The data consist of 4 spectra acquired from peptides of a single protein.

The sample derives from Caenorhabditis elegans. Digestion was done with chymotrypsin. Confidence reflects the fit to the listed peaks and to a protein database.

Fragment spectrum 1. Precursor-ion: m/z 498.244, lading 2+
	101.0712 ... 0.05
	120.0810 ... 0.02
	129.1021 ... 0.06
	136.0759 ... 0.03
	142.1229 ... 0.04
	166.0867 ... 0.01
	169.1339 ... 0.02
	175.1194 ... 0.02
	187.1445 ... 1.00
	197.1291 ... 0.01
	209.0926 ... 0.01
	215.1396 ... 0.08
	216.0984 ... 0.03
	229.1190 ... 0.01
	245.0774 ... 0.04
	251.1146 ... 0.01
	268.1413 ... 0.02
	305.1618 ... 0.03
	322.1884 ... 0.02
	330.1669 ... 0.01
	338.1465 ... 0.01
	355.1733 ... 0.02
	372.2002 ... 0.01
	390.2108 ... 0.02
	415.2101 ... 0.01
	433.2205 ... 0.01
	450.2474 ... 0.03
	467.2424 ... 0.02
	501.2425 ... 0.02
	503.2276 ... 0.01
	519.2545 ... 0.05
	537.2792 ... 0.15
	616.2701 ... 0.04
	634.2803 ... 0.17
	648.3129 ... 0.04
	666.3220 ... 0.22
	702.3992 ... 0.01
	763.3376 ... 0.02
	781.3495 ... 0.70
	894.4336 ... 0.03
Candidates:
  TIDESQRF (0.99)
Fragment ions:
101.0712  imm(Q)
120.0810  imm(F)
166.0867  y1
187.1445  a2
197.1291  b2-H2O
215.1396  b2
216.0984  internal SQ
229.1190  internal ID
245.0774  internal DE
305.1618  y2-NH3
322.1884  y2
330.1669  b3
372.2002  internal SQR
433.2205  y3-NH3
450.2474  y3
501.2425  internal ESQR
537.2792  y4
648.3129  y5-H2O
666.3220  y5
763.3376  y6-H2O
781.3495  y6
894.4336  y7

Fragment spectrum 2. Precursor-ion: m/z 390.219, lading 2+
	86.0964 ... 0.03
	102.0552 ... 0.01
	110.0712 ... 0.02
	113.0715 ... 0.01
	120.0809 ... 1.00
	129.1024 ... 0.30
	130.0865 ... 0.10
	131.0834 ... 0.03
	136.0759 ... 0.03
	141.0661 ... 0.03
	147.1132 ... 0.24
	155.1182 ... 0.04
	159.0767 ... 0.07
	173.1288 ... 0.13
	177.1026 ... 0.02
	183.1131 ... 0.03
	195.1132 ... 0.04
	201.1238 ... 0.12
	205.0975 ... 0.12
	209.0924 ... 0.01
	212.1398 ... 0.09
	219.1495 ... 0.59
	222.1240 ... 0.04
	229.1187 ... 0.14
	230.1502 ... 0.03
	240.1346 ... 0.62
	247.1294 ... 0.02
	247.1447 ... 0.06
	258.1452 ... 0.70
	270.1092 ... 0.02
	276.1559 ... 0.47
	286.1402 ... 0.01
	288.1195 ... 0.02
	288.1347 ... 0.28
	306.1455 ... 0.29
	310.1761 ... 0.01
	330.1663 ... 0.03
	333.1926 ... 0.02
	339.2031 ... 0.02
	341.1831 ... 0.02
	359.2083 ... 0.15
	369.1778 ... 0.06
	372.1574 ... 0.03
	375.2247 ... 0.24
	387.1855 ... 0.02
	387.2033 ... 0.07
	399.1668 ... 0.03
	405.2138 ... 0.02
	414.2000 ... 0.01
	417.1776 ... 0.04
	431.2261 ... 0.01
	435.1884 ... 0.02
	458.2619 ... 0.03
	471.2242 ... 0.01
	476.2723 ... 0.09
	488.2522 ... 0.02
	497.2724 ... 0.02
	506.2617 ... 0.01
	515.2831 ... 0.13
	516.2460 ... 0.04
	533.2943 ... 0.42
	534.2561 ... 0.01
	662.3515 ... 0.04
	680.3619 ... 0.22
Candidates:
  VFGTVEK (0.99)
Fragment ions:
102.0552  imm(E)
120.0809  imm(F)
129.1024  y1-H2O
130.0865  y1-NH3
131.0834  internal GT-CO
141.0661  internal GT-H2O
147.1132  y1
159.0767  internal GT
173.1288  internal TV-CO
177.1026  internal FG-CO
183.1131  internal TV-H2O
201.1238  internal TV
205.0975  internal FG
219.1495  a2
229.1187  internal VE
247.1447  b2
258.1452  y2-H2O
276.1559  y2
288.1347  internal FGT-H2O
306.1455  internal FGT
330.1663  internal TVE
375.2247  y3
387.1855  internal GTVE
387.2033  b4-H2O
405.2138  b4
458.2619  y4-H2O
476.2723  y4
515.2831  y5-H2O
533.2943  y5
662.3515  y6-H2O
680.3619  y6

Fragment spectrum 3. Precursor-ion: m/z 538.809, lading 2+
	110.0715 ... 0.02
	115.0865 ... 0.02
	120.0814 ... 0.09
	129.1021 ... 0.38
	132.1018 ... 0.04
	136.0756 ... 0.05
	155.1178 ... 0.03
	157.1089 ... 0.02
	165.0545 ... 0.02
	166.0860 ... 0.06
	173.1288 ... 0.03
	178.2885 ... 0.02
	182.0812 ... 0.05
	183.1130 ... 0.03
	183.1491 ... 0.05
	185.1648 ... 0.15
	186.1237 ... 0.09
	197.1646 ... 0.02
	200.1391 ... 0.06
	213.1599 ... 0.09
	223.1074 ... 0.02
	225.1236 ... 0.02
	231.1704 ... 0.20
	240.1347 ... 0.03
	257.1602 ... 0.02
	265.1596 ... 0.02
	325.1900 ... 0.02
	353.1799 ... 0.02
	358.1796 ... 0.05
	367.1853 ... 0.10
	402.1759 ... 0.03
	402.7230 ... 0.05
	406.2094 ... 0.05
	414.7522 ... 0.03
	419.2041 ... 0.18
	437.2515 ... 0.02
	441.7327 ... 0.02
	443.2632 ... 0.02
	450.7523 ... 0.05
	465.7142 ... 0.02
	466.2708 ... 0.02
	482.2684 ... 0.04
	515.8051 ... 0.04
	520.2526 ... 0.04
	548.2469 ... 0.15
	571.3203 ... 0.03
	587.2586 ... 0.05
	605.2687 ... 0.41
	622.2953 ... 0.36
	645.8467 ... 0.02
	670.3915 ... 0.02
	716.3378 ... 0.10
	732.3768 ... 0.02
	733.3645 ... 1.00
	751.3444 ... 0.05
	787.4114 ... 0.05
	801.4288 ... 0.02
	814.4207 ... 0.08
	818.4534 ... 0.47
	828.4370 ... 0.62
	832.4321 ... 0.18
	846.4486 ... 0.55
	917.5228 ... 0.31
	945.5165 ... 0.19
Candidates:
  RFDEGKIVL (0.99)
Fragment ions:
120.0814  imm(F)
132.1018  y1
186.1237  internal GK
213.1599  y2-H2O
231.1704  y2
358.1796  b6-H2O++
367.1853  b6++
402.1759  b3-NH3
419.2041  b3
520.2526  a4
548.2469  b4
587.2586  b5-H2O
605.2687  b5
716.3378  b6-NH3
733.3645  b6
818.4534  a7
828.4370  b7-H2O
846.4486  b7
917.5228  a8
945.5165  b8

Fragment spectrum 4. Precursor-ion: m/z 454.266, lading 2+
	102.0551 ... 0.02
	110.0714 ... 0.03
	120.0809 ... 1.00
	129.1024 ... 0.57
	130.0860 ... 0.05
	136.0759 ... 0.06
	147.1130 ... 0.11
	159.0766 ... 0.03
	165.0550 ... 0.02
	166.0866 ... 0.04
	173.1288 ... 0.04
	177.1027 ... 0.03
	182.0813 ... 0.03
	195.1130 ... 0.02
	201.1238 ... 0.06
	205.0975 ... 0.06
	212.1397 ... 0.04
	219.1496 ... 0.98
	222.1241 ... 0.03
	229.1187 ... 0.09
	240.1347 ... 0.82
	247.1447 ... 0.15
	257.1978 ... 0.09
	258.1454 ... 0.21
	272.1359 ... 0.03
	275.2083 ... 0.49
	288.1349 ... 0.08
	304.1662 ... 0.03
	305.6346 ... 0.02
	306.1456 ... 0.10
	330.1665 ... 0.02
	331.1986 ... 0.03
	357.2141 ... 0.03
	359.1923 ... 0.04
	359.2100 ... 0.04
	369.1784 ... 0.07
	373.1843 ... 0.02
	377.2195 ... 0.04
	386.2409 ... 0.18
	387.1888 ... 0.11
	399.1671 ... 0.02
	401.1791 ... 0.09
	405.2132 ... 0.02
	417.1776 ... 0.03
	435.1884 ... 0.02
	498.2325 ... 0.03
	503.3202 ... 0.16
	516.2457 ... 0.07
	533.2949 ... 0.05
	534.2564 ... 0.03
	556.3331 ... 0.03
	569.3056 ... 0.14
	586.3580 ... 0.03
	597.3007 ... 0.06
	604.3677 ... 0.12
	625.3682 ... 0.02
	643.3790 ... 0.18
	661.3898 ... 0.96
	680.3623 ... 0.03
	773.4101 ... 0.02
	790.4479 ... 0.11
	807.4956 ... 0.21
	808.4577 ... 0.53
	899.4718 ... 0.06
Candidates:
  VFGTVEKK (0.99)
Fragment ions:
102.0551  imm(E)
120.0809  imm(F)
129.1024  y1-H2O
130.0860  y1-NH3
147.1130  y1
159.0766  internal GT
173.1288  internal TV-CO
177.1027  internal FG-CO
201.1238  internal TV
205.0975  internal FG
219.1496  a2
229.1187  internal VE
240.1347  internal EK-H2O
247.1447  b2
257.1978  y2-H2O
258.1454  internal EK
275.2083  y2
288.1349  internal FGT-H2O
304.1662  b3
306.1456  internal FGT
330.1665  internal TVE
331.1986  y6++
357.2141  internal VEK
377.2195  a4
386.2409  y3-H2O
387.1888  internal GTVE
405.2132  b4
503.3202  y4
586.3580  y5-H2O
604.3677  y5
643.3790  y6-H2O
661.3898  y6
790.4479  y7-H2O
808.4577  y7

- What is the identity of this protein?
  32 kDa beta-galactoside-binding lectin (lec-1, P36573).

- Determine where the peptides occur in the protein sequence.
  TIDESQRF (33-40), RFDEGKIVL (63-71), VFGTVEK (168-174), VFGTVEKK (168-175).

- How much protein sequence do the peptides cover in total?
  Coverage = 25/279 residues = 9%.